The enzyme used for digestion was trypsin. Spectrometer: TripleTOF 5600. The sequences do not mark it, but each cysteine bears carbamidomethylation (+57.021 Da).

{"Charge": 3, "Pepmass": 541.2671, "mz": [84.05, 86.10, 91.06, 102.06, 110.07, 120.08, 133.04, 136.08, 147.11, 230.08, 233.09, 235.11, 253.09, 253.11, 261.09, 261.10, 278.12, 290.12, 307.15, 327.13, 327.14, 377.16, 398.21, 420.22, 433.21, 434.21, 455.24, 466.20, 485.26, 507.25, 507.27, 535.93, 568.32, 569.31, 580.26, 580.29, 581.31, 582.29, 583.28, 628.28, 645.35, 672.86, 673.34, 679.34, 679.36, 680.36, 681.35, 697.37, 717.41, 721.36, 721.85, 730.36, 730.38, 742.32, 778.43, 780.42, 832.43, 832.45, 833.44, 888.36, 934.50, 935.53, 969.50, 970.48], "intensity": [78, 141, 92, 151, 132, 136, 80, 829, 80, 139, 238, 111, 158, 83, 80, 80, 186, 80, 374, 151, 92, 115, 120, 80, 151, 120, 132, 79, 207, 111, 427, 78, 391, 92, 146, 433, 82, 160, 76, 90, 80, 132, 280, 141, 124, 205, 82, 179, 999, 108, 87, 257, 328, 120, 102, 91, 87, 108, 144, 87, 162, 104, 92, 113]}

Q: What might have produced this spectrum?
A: YNDFLHDPLSLCK
Match confidence: 99%

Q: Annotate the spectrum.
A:
- imm L/I, 86.10
- imm H, 110.07
- imm F, 120.08
- imm C(cam), 133.04
- imm Y, 136.08
- y1, 147.11
- b2-NH3, 261.09
- b2, 278.12
- y2-NH3, 290.12
- y2, 307.15
- y3, 420.22
- y8++, 485.26
- y4, 507.25
- y11++, 672.86
- y6, 717.41
- y12-NH3++, 721.36
- y7, 832.43
- b7-NH3, 888.36
- y8, 969.50

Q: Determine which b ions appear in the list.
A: b2.

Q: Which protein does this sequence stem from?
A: Putative phospholipase B-like 2 (PLBD2, Q8NHP8), residues 481 to 493.

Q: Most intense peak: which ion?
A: m/z 717.41 is labelled y6, which refers to the last 6 residues (PLSLCK), charge 1+.

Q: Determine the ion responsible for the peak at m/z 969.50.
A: m/z 969.50 corresponds to y8, i.e. the last 8 residues (HDPLSLCK), charge 1+.